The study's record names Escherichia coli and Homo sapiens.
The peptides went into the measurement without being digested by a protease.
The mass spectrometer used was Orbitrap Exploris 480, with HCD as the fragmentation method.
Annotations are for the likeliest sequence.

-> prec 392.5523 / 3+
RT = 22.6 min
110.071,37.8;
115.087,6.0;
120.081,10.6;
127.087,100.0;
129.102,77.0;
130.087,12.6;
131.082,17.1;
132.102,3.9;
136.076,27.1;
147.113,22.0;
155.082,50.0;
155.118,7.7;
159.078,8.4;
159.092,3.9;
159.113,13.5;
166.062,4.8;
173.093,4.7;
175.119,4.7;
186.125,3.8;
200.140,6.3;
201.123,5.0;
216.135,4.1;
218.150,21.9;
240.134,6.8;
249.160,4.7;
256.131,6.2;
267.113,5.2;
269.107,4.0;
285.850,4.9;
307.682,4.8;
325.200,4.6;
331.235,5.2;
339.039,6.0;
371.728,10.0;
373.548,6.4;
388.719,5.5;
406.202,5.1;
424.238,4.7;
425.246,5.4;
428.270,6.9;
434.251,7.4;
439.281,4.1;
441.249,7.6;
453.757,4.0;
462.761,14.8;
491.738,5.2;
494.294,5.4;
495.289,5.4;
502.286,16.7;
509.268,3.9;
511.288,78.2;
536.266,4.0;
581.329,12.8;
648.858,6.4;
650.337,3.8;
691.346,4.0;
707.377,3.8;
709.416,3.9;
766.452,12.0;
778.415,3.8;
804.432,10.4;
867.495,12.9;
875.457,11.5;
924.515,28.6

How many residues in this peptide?
The peptide is 12 residues long.

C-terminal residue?
The residue is lysine (K).

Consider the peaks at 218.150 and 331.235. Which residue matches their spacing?
Peak-to-peak difference 113.085; matches leucine or isoleucine (L/I), residue mass 113.084.

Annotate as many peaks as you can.
y1 +K (147.113), y2 +A (218.150), y3 +L (331.235), y4 +Y (494.294), y5 +S (581.329), y7 +GK (766.452), y8 +T (867.495), y8²⁺ (434.251), y9 +G (924.515), y9²⁺ (462.761), y10²⁺ +P (511.288), y11³⁺ +P (373.548), b2 +GP (155.082), y1-H2O (129.102), y1-NH3 (130.087), y2-H2O (200.140), y2-NH3 (201.123), y8-H2O²⁺ (425.246), y9-H2O²⁺ (453.757), y10-H2O²⁺ (502.286), a2 (127.087), internal-GT-CO (131.082), internal-GT (159.078), internal-GK (186.125), internal-KS (216.135), internal-PGT (256.131), internal-PGTGK (441.249), Y immonium (136.076)

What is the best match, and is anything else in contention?
GPPGTGKSYLAK (99%)